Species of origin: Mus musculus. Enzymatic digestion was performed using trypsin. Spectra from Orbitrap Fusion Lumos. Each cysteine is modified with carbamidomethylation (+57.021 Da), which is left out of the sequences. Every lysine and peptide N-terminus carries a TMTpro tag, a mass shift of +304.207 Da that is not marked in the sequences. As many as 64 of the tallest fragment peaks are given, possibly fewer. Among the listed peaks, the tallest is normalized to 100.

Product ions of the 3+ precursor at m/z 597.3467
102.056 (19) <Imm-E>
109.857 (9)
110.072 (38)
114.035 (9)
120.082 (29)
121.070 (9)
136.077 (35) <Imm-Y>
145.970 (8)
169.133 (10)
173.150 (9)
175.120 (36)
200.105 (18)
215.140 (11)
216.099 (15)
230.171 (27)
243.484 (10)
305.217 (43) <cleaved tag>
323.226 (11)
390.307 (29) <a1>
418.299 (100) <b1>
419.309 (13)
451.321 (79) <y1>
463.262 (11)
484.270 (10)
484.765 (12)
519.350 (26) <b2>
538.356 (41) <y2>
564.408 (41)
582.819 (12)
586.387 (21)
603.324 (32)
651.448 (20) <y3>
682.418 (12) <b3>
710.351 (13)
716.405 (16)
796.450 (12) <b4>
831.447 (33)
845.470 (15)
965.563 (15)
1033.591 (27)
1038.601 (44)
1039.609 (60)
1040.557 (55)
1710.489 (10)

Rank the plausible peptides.
ITYNEDVLSK - almost certain, 99%

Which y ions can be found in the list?
y1, y2 and y3.

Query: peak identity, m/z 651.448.
The ion y3 gives the peak at m/z 651.448; it corresponds to the last 3 residues (LSK), charge 1+.

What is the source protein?
E3 ubiquitin-protein ligase ZNRF2 (Znrf2, Q71FD5), residues 181 to 190.